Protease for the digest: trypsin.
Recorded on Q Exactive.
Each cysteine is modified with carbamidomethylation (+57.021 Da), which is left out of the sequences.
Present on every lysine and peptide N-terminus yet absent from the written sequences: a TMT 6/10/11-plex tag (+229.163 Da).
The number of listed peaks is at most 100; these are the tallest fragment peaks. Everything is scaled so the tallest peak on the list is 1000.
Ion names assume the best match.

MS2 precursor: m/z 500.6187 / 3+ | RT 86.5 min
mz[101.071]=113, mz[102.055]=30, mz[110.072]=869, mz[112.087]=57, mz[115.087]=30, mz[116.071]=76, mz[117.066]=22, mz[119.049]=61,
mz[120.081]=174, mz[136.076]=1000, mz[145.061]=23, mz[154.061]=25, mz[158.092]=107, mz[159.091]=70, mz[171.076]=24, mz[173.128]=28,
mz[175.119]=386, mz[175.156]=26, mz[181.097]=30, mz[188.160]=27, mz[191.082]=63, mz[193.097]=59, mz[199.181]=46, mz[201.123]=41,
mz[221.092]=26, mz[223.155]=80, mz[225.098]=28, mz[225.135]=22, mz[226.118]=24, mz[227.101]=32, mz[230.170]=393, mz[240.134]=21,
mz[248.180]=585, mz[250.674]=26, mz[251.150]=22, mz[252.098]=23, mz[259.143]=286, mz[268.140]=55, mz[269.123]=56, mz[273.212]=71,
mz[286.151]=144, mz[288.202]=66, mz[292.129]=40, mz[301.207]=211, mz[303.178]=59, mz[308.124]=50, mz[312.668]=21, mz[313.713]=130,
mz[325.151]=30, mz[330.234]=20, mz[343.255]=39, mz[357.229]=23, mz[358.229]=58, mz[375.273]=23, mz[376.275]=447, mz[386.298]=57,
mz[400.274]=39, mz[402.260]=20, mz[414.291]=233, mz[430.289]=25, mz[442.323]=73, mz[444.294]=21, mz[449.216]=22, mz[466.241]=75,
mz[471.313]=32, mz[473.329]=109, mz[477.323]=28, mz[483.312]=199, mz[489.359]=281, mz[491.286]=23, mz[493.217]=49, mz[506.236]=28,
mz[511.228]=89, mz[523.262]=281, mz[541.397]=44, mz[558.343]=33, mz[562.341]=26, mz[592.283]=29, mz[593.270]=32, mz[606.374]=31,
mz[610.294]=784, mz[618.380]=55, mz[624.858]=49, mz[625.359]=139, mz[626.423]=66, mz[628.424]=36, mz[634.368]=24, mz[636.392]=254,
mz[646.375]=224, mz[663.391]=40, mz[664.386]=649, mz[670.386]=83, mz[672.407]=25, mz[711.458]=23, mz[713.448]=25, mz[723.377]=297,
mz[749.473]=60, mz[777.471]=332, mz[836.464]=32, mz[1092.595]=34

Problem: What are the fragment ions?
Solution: 136.076 = immonium Y; 610.294 = y5+; 664.386 = b4+; 230.170 = tag ion; 175.119 = y1+; 777.471 = b5+; 723.377 = y6+; 523.262 = y4+; 636.392 = a4+; 414.291 = b2+; 646.375 = b4-H2O+; 301.207 = b1+; 483.312 = b3-H2O+; 286.151 = y2-NH3+; 101.071 = immonium Q; 473.329 = a3+; 158.092 = y1-NH3+; 466.241 = y3+; 273.212 = a1+; 749.473 = a5+; 193.097 = GY-CO internal; 303.178 = y2+; 386.298 = a2+; 112.087 = immonium R-NH3; 308.124 = SGY internal; 201.123 = IS internal; 292.129 = YQ internal; 836.464 = y7+; 593.270 = y5-NH3+; 592.283 = y5-H2O+; 173.128 = IS-CO internal; 506.236 = y4-NH3+; 221.092 = GY internal; 145.061 = SG internal; 449.216 = y3-NH3+; 117.066 = SG-CO internal

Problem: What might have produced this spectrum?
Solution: AISYLISGYQR [almost certain]